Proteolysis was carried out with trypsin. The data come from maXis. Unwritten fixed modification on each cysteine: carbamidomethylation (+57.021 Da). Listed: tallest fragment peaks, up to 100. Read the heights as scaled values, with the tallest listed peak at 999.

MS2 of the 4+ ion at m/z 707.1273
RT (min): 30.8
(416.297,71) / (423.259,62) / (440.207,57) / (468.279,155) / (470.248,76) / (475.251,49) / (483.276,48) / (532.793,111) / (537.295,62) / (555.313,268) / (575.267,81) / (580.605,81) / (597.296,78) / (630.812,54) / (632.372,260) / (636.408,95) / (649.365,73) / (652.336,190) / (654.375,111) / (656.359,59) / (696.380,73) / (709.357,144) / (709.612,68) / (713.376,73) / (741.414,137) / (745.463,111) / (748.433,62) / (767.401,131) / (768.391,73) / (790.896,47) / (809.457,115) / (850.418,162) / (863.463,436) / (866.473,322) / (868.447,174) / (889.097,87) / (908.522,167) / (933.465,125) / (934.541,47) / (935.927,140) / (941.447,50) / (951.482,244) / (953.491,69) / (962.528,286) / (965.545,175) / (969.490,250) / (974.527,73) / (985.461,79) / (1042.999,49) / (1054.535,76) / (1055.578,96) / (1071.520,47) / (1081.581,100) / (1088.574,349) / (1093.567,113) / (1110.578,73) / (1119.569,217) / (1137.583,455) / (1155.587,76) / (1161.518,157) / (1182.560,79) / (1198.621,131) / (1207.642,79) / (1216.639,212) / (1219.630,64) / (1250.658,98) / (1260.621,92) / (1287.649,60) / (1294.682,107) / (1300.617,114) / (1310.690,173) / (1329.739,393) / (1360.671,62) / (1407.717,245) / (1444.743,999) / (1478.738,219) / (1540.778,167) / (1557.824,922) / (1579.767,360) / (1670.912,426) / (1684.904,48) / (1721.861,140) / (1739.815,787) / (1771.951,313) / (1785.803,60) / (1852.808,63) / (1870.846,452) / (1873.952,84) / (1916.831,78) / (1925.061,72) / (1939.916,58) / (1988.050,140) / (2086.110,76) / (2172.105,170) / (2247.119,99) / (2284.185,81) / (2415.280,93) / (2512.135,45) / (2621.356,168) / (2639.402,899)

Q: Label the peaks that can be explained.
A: 416.297: y3; 632.372: y5; 745.463: y6; 974.527: y8; 1088.574: y9; 1216.639: y10; 1444.743: y12; 1557.824: y13; 1670.912: y14; 1771.951: y15; 1988.050: y17; 2172.105: y19; 1207.642: y21 2+; 2639.402: y23; 654.375: b6; 741.414: b7; 953.491: b9; 1054.535: b10; 1155.587: b11; 1198.621: y10-H2O; 656.359: y11-H2O 2+; 1540.778: y13-NH3; 2621.356: y23-H2O; 1137.583: b11-H2O; 1250.658: b12-H2O; 468.279: PKEI internal; 555.313: PKEIS internal

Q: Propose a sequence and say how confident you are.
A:
#1 SVPKEISPDTTLLDLQNNDISELRK (firm, 99%)

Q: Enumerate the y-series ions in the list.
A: y3, y5, y6, y8, y9, y10, y12, y13, y14, y15, y17, y19, y21 and y23.

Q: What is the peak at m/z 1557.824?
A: m/z 1557.824 is assigned as y13, that is, the last 13 residues (LDLQNNDISELRK), charge 1+.

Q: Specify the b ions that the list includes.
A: b6, b7, b9, b10 and b11.